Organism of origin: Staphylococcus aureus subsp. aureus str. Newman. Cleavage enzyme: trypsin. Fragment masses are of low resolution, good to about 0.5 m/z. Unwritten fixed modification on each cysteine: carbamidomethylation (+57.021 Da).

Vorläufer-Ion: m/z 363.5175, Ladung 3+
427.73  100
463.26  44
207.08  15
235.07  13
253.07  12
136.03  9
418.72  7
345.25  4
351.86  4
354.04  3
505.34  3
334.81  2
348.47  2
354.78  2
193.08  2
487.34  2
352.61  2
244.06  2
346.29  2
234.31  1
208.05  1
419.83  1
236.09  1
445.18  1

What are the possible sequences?
YAEGYPGR(+10.01)R(+10.01)
Estimated probability: 99%
Not ruled out: none

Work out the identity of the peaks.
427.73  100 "y7^2"
463.26  44 "y8^2"
207.08  15 "a2"
235.07  13 "b2"
253.07  12 "y4^2"
136.03  9 "Y immonium"
418.72  7 "y7-18^2"
345.25  4 "unknown"
351.86  4 "unknown"
354.04  3 "unknown"
505.34  3 "y4"
334.81  2 "y5^2"
348.47  2 "unknown"
354.78  2 "unknown"
193.08  2 "unknown"
487.34  2 "unknown"
352.61  2 "unknown"
244.06  2 "unknown"
346.29  2 "unknown"
234.31  1 "unknown"
208.05  1 "unknown"
419.83  1 "unknown"
236.09  1 "unknown"
445.18  1 "unknown"

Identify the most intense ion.
That peak, m/z 427.73, is y7^2: the last 7 residues (EGYPGRR), charge 2+.

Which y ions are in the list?
y4, y5, y7 and y8.

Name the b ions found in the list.
b2.